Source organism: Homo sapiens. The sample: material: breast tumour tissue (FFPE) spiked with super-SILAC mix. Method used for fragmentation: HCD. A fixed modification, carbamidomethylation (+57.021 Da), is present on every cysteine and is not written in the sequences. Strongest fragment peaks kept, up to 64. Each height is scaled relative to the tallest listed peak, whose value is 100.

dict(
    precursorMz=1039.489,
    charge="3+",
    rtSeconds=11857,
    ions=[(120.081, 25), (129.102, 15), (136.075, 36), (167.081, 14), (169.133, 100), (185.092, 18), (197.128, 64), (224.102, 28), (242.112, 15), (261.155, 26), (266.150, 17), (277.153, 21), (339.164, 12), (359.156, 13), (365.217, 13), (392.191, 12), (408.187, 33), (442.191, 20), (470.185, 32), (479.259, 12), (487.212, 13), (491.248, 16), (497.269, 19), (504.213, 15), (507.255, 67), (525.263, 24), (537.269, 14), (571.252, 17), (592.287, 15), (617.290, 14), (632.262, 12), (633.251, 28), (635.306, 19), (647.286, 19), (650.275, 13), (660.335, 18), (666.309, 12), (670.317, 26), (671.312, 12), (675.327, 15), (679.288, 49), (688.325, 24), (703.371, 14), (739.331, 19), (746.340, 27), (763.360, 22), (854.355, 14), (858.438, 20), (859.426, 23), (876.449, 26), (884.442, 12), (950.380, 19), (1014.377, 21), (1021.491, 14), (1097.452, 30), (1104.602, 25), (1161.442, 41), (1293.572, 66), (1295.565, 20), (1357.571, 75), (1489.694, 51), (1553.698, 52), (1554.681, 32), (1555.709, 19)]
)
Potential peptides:
- QSDGVYLIYPSGPSVPVPVFCDM[Oxidation]TTEGGK	highly likely
PTMs: oxidation on M23
Formula: C138H210N32O46S2
Monoisotopic mass: 3115.4518 Da
Explained intensity: 57%
Protein match: Microfibril-associated glycoprotein 4 (MFAP4, P55083)
Position in protein: 50-78
Species: Homo sapiens
Precursor neutral mass: 3115.445 Da
Ions assigned:
* 120.081 = immonium F
* 129.102 = y1-H2O
* 136.075 = immonium Y
* 224.102 = int. PSG-H2O
* 242.112 = int. PSG
* 261.155 = y3
* 339.164 = int. PSGP
* 359.156 = int. SDGV
* 470.185 = b5-NH3
* 487.212 = b5
* 491.248 = y5
* 525.263 = int. PSGPSV
* 592.287 = y6
* 632.262 = b6-H2O
* 633.251 = b6-NH3
* 647.286 = y12-CH4SO 2+
* 650.275 = b6
* 675.327 = y7-CH4SO
* 679.288 = y12 2+
* 739.331 = y7
* 746.340 = b7-NH3
* 763.360 = b7
* 854.355 = y8
* 858.438 = b8-H2O
* 859.426 = b8-NH3
* 876.449 = b8
* 950.380 = y9-CH4SO
* 1014.377 = y9
* 1021.491 = b9-H2O
* 1097.452 = y10-CH4SO
* 1161.442 = y10
* 1293.572 = y12-CH4SO
* 1357.571 = y12
* 1489.694 = y14-CH4SO
* 1553.698 = y14